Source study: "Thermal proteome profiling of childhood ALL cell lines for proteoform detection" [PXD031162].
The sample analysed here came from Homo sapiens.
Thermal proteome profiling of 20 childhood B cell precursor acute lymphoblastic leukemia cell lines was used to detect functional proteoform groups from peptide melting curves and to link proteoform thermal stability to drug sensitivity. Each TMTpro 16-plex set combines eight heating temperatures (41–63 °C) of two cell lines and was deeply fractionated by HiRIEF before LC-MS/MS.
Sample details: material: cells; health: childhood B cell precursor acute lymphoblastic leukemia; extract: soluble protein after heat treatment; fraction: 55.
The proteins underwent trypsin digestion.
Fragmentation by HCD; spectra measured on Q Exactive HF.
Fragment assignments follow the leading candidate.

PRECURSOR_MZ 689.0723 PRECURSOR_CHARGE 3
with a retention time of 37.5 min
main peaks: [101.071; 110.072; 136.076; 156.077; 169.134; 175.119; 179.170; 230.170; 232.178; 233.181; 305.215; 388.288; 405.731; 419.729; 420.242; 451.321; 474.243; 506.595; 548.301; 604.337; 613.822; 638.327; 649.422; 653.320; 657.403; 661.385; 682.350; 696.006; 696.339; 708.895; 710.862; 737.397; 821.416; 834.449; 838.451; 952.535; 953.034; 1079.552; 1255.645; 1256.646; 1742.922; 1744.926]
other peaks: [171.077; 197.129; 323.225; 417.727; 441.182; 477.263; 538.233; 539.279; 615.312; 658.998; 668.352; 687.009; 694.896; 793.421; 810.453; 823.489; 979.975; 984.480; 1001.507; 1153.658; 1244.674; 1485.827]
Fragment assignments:
m/z 451.321: y1 +K(tmtpro)
m/z 649.422: y3 +PT
m/z 823.489: y9++
m/z 420.242: b1 +(tmtpro)-D
m/z 477.263: b2 +G
m/z 548.301: b3 +A
m/z 661.385: b4 +I
m/z 821.416: b5 +C(cam)
m/z 984.480: b6 +Y
m/z 708.895: b7++ +K(tmtpro)
m/z 793.421: a5
m/z 136.076: Imm-Y
m/z 305.215: intact tag
Sequence: (tmtpro)-DGAIC(cam)YK(tmtpro)PTK(tmtpro), near certain, 99%
Modified residues: a TMTpro tag on the N-terminus, carbamidomethylation on C5, a TMTpro tag on K7 and a TMTpro tag on K10
Molecular formula: C74[13C]21H156N16[15N]6O25S
Monoisotopic mass: 2064.1859 Da
Error: +4.4 ppm
Intensity explained: 28%
Bonds covered: 8 of 9
From protein: Lymphocyte antigen 75 (LY75, O60449)
Taxon: Homo sapiens